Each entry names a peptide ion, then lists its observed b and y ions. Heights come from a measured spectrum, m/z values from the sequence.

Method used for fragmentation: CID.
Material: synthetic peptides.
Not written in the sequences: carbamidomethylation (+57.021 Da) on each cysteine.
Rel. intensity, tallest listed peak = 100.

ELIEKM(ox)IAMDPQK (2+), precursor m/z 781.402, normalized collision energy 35
243.134/4 b2+
275.171/4 y2+
345.168/1 y6++
356.218/3 b3+
372.224/100 y3+
437.241/2 b7++
475.228/1 y8++
485.261/6 b4+
487.251/14 y4+
538.280/4 b9++
539.275/9 y9++
595.793/1 b10++
603.797/9 y10++
613.356/2 b5+
618.292/14 y5+
644.320/3 b11++
660.339/17 y11++
689.329/24 y6+
708.349/5 b12++
760.391/16 b6+
802.413/14 y7+
873.475/12 b7+
944.512/6 b8+
949.448/23 y8+
1075.553/13 b9+
1077.543/11 y9+
1190.580/85 b10+
1206.586/10 y10+
1287.632/2 b11+
1319.670/5 y11+
1415.691/4 b12+
1432.754/1 y12+

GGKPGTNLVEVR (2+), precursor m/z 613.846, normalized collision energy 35
175.119/1 y1+
243.145/4 b3+
274.187/5 y2+
340.198/1 b4+
363.201/1 b8++
365.216/1 y6++
397.219/1 b5+
403.230/4 y3+
415.740/1 y7++
444.251/1 y8++
477.256/1 b10++
492.777/18 y9++
498.267/2 b6+
502.298/4 y4+
526.790/1 b11++
556.825/11 y10++
585.336/6 y11++
615.382/1 y5+
725.394/1 b8+
729.425/5 y6+
824.462/2 b9+
830.473/3 y7+
887.495/6 y8+
953.505/5 b10+
984.547/100 y9+
1052.573/2 b11+
1112.642/1 y10+
1169.664/1 y11+

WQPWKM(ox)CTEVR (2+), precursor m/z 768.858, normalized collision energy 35
274.187/4 y2+
315.145/9 b2+
332.658/1 y5++
403.230/1 y3+
406.175/1 y6++
412.198/3 b3+
437.207/1 b6++
470.223/2 y7++
504.278/2 y4+
517.223/1 b7++
563.263/3 y8++
598.277/1 b4+
611.789/100 y9++
632.268/1 b9++
664.308/6 y5+
726.372/10 b5+
811.344/8 y6+
873.408/2 b6+
939.439/5 y7+
1033.438/1 b7+
1125.518/2 y8+
1134.486/1 b8+
1222.571/47 y9+
1263.529/3 b9+

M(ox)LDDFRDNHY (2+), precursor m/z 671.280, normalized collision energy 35
261.127/8 b2+
319.140/8 y2+
352.659/1 y5++
376.154/10 b3+
397.679/1 b6++
426.193/10 y6++
433.183/25 y3+
455.192/1 b7++
483.707/11 y7++
491.181/22 b4+
512.214/3 b8++
541.220/11 y8++
548.210/5 y4+
580.743/100 b9++
597.762/7 y9++
704.311/6 y5+
794.350/5 b6+
851.379/43 y6+
909.377/43 b7+
966.406/18 y7+
1023.420/25 b8+
1081.433/17 y8+
1160.479/4 b9+
1194.517/1 y9+

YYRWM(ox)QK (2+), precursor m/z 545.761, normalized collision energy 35
275.171/16 y2+
304.647/2 y4++
327.134/15 b2+
335.161/1 b4++
382.697/12 y5++
408.679/7 b5++
422.207/14 y3+
464.229/35 y6++
472.708/12 b6++
483.235/58 b3+
608.286/35 y4+
669.314/33 b4+
764.387/43 y5+
816.350/100 b5+
927.451/15 y6+
944.408/87 b6+

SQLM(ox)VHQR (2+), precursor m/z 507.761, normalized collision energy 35
175.119/26 y1+
216.098/47 b2+
270.156/6 y4++
303.178/42 y2+
329.182/16 b3+
356.676/4 b6++
400.216/70 y6++
440.236/66 y3+
464.245/8 y7++
476.217/100 b4+
539.305/35 y4+
575.286/16 b5+
686.340/47 y5+
712.345/39 b6+
799.424/71 y6+
840.403/25 b7+

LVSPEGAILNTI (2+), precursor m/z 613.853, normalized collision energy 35
213.160/3 b2+
233.150/5 y2+
300.192/7 b3+
347.193/7 y3+
397.245/1 b4+
460.277/26 y4+
526.287/7 b5+
573.361/96 y5+
583.309/5 b6+
644.398/1 y6+
654.346/100 b7+
701.419/5 y7+
767.430/44 b8+
830.462/1 y8+
880.514/16 b9+
927.515/10 y9+
994.557/7 b10+
1014.547/1 y10+
1095.604/6 b11+
1113.615/1 y11+

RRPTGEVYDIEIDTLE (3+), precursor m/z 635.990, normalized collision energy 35
205.635/1 b3++
256.159/1 b4++
261.145/3 y2+
313.210/1 b2+
349.191/1 b6++
362.192/1 y3+
398.725/1 b7++
410.262/1 b3+
477.219/5 y4+
480.257/1 b8++
511.310/1 b4+
537.770/2 b9++
568.331/1 b5+
590.303/3 y5+
658.833/13 b11++
697.374/1 b6+
715.375/18 b12++
719.346/3 y6+
772.889/13 b13++
796.442/1 b7+
823.413/48 b14++
832.430/2 y7+
879.955/100 b15++
947.457/1 y8+
959.506/1 b8+
1074.533/1 b9+
1110.520/1 y9+
1187.617/1 b10+
1209.589/1 y10+

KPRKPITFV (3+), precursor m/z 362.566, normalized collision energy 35
118.086/11 y1+
226.155/1 b2+
265.155/3 y2+
304.206/1 b5++
352.721/2 y6++
360.748/1 b6++
366.202/1 y3+
382.256/1 b3+
411.271/5 b7++
479.286/36 y4+
479.298/36 y8++
484.806/100 b8++
510.351/1 b4+
576.339/1 y5+
607.404/1 b5+
704.434/1 y6+
720.488/1 b6+
821.536/1 b7+

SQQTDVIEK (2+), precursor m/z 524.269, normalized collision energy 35
147.113/1 y1+
216.098/35 b2+
276.155/4 y2+
344.156/7 b3+
389.239/6 y3+
416.724/3 y7++
445.204/4 b4+
480.753/3 y8++
488.308/7 y4+
560.231/3 b5+
603.335/8 y5+
659.299/4 b6+
704.383/33 y6+
772.384/5 b7+
832.441/100 y7+
901.426/5 b8+

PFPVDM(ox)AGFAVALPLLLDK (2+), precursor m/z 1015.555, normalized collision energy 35
342.181/1 b3+
375.224/8 y3+
441.250/4 b4+
488.308/5 y4+
556.277/7 b5+
600.374/1 y11++
601.392/3 y5+
664.403/4 y13++
698.445/26 y6+
703.312/6 b6+
774.349/11 b7+
795.434/5 y15++
811.529/20 y7+
831.371/14 b8+
882.566/37 y8+
893.495/100 y17++
967.029/11 y18++
981.634/27 y9+
1049.476/4 b10+
1052.671/23 y10+
1148.544/15 b11+
1199.740/12 y11+
1219.582/11 b12+
1256.761/12 y12+
1327.798/7 y13+
1332.666/21 b13+
1429.718/4 b14+
1474.834/10 y14+
1542.802/1 b15+
1589.861/9 y15+
1655.887/1 b16+
1688.929/1 y16+
1768.971/4 b17+
1785.982/11 y17+